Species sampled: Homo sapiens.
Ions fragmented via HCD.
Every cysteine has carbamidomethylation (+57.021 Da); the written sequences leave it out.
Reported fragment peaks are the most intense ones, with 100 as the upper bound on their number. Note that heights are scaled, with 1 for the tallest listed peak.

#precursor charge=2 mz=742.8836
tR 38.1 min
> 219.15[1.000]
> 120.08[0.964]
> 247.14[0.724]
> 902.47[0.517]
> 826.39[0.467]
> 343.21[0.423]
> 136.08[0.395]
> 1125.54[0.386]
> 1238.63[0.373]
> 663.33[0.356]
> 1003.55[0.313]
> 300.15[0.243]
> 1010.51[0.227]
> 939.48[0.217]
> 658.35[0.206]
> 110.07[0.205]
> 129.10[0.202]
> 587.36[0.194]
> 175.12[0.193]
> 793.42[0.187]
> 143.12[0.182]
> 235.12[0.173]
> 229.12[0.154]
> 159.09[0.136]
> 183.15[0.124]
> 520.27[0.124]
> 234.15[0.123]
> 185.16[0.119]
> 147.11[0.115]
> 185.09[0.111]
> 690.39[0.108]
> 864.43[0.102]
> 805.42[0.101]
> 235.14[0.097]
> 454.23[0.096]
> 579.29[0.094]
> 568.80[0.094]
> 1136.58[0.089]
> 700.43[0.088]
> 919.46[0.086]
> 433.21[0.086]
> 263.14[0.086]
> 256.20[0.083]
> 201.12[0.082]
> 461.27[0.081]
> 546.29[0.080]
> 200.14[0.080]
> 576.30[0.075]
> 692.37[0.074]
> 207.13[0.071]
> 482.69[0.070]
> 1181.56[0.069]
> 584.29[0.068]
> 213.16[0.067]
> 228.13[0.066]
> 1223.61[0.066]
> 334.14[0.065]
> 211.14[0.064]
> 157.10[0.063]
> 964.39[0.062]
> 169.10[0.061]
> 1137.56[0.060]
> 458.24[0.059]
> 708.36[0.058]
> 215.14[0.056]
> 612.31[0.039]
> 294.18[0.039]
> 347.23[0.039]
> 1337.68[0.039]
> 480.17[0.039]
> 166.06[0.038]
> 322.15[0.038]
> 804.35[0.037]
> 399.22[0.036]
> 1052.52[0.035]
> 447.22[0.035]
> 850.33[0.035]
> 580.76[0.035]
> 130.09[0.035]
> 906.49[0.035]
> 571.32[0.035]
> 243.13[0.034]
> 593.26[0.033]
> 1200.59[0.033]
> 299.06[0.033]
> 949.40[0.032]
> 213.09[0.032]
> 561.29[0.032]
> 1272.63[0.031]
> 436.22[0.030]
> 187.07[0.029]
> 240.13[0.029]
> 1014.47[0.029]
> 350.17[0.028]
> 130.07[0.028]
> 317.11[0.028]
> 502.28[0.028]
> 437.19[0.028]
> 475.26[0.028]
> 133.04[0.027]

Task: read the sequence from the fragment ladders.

The precursor at m/z 742.8836, charge 2+, has a neutral mass of 1483.753 Da.

The y ions, taken from the C-terminus, build up from water plus a proton (19.018):
y1 147.11: +128.09 = K
y2 234.15: +87.04 = S
y3 347.23: +113.08 = L/I
y4 461.27: +114.04 = N
y5 576.30: +115.03 = D
y6 663.33: +87.03 = S
y7 826.39: +163.06 = Y
y8 939.48: +113.09 = L/I
y9 1010.51: +71.03 = A
y10 1125.54: +115.03 = D
y11 1238.63: +113.09 = L/I
y12 1337.68: +99.05 = V
Subtract the last y ion from the whole peptide (MH+): 147.08 = F

Reading from the N-terminal end, the b series starts at a proton (1.007):
b2 247.14: +246.13 = a gap that fits F + V (order open)
b4 475.26: +228.12 = a gap that fits D + L/I, or E + V (order open)
b5 546.29: +71.03 = A

The peptide assignment is FVIDALYSDNISK, for which the calculated mass is 1483.756 Da. Note that the steps do not separate L from I.

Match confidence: 99%
Identified fragments: 147.11 y1 | 234.15 y2 | 347.23 y3 | 461.27 y4 | 576.30 y5 | 663.33 y6 | 826.39 y7 | 939.48 y8 | 1010.51 y9 | 1125.54 y10 | 1238.63 y11 | 1337.68 y12 | 247.14 b2 | 475.26 b4 | 546.29 b5 | 129.10 y1-H2O | 130.09 y1-NH3 | 219.15 a2 | 185.16 internal VI-CO | 187.07 internal DA | 200.14 internal NI-CO | 201.12 internal IS | 213.16 internal VI | 228.13 internal NI | 229.12 internal ID | 300.15 internal IDA | 317.11 internal SDN | 399.22 internal VIDA | 480.17 internal YSDN | 120.08 Imm-F | 136.08 Imm-Y